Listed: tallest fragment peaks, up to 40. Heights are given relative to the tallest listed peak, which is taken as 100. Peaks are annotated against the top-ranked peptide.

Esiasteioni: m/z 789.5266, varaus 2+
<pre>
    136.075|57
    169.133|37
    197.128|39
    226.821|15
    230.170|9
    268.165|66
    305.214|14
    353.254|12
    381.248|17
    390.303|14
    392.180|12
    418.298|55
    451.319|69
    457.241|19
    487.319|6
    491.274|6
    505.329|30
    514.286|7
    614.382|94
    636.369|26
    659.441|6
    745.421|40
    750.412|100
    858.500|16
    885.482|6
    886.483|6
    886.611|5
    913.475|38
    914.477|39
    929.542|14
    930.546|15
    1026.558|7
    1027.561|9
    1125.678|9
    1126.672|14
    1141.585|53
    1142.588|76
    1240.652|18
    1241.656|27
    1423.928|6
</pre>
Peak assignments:
  451.32 y1 +K(tmtpro)
  418.30 b1 +(tmtpro)-I
  659.44 b3 +LQ
  390.30 a1
  305.21 tag ion
Best hit: (tmtpro)-ILQLLIEK(tmtpro) (prob. 90%)
Mods: a TMTpro tag on the N-terminus and a TMTpro tag on K8
Molecular formula: C62[13C]14H134N12[15N]4O18
Theoretical neutral mass: 1577.0413 Da
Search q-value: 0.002
Source protein: Conserved Two-component response regulator (Bd3451, Q6MHT7)
Position in protein: 156-163
Organism: Bdellovibrio bacteriovorus
Observed mass: 1577.039 Da
Order not fixed by the main ion series: L2-Q3, L4-E7
Likely co-fragmented peptide: (tmtpro)-ISMNYLDVPVALMYK(tmtpro) (3+), giving b2 505.33, y2 614.38, b3 636.37, y3 745.42, b4 750.41, b5 913.48, y5 929.54, b6 1026.56, b7 1141.59, b8 1240.65

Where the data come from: The sample was sourced from Bdellovibrio bacteriovorus HD100. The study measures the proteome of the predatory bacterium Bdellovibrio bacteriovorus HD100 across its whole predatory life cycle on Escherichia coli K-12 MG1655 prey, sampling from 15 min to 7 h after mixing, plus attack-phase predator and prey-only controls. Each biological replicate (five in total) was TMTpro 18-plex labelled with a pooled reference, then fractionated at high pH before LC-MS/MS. Sample conditions: strain: HD100 and K-12 MG1655; material: cell pellet; genotype: wild type; medium: Ca/HEPES buffer. Digestion of the proteins employed trypsin. Tandem mass spectra were obtained on Orbitrap Fusion Lumos.